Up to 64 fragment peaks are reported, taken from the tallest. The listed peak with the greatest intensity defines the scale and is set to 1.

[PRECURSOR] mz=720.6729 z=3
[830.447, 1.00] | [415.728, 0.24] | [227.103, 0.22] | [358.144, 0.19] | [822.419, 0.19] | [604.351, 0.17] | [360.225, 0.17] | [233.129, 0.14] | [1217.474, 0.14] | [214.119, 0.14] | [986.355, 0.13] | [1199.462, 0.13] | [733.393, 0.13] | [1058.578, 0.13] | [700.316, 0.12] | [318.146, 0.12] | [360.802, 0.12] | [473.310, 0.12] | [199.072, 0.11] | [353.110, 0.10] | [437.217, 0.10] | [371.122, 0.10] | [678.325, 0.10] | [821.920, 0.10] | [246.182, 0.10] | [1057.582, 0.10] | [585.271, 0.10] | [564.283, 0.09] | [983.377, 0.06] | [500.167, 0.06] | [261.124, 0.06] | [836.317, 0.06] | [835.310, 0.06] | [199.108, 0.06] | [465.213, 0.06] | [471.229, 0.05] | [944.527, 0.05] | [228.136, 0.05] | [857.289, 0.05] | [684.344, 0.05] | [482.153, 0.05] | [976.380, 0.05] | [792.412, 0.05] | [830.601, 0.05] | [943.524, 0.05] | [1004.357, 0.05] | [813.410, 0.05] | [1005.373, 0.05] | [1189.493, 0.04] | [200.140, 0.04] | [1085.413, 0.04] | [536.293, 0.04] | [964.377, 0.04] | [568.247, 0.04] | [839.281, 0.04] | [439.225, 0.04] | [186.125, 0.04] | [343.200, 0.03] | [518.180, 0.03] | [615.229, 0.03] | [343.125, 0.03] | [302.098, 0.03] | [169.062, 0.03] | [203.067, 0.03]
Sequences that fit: unassigned
Measured neutral mass: 2158.997 Da

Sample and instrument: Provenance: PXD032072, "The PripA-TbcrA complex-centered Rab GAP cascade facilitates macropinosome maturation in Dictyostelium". The sample comes from Dictyostelium discoideum. Protein cleavage by trypsin. These are HCD spectra acquired on Q Exactive.